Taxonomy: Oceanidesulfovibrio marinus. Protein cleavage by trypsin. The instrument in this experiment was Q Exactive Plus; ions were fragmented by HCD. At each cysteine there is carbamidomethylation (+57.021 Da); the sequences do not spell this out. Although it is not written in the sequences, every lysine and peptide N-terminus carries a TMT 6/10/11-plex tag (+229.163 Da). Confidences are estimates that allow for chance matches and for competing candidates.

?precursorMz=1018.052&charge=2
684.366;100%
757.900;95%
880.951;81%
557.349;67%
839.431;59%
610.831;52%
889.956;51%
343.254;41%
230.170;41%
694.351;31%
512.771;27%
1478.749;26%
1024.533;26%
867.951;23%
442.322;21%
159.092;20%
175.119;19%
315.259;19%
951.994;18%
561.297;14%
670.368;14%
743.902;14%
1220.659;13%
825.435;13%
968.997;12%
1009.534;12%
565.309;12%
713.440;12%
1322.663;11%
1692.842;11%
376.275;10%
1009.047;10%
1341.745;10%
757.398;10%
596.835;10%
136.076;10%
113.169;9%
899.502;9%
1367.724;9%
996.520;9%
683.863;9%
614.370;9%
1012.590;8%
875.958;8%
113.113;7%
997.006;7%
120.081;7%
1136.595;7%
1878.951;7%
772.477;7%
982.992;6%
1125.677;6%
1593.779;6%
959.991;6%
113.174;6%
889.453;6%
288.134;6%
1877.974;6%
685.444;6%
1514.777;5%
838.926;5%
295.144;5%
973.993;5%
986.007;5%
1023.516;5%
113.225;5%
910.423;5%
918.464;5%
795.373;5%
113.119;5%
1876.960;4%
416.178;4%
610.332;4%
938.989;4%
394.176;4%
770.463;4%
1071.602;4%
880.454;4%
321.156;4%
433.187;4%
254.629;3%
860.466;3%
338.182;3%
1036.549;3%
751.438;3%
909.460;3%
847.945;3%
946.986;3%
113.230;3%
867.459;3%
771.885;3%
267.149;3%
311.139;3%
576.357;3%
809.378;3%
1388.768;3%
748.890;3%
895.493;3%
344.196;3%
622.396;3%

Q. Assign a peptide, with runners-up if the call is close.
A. IVN(deam)GVGELLTDENLYR
How sure: near certain

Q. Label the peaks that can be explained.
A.
* 136.076 = Imm-Y
* 175.119 = y1
* 230.170 = whole tag
* 315.259 = a1
* 321.156 = y2-NH3
* 338.182 = y2
* 343.254 = b1
* 442.322 = b2
* 557.349 = b3
* 565.309 = y4
* 614.370 = b4
* 685.444 = a5
* 694.351 = y5
* 713.440 = b5
* 770.463 = b6
* 809.378 = y6
* 899.502 = b7
* 910.423 = y7
* 1009.047 = precursor-H2O²⁺
* 1009.534 = precursor-NH3²⁺
* 1012.590 = b8
* 1023.516 = y8
* 1125.677 = b9
* 1136.595 = y9
* 1322.663 = y11
* 1341.745 = b11
* 1478.749 = y13
* 1593.779 = y14
* 1692.842 = y15